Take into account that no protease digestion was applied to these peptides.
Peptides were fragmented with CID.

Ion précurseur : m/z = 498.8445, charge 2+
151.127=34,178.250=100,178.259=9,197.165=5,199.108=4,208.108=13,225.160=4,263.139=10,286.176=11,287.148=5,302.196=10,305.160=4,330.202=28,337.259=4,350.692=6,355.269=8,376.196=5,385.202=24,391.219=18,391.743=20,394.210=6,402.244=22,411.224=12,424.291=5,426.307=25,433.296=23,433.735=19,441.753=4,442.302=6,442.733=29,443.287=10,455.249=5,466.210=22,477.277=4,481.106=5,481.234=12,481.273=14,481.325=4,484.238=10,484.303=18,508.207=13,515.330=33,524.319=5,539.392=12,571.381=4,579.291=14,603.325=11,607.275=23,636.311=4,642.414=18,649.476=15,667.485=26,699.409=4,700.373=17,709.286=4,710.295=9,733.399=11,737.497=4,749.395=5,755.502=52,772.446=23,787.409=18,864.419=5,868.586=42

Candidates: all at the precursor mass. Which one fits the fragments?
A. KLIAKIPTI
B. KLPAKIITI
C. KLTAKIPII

A, i.e. KLIAKIPTI. b and y ions with a match: 10 for A, 3 for B and 3 for C.

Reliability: secure, 99%
Annotation: 225.160 b(2)-NH3, 330.202 y(3), 337.259 b(3)-H2O, 355.269 b(3), 424.291 b(8)-H2O^2+, 426.307 b(4), 433.296 b(8)^2+, 443.287 y(4), 571.381 y(5), 642.414 y(6), 649.476 b(6)-H2O, 667.485 b(6), 737.497 y(7)-H2O, 755.502 y(7), 868.586 y(8)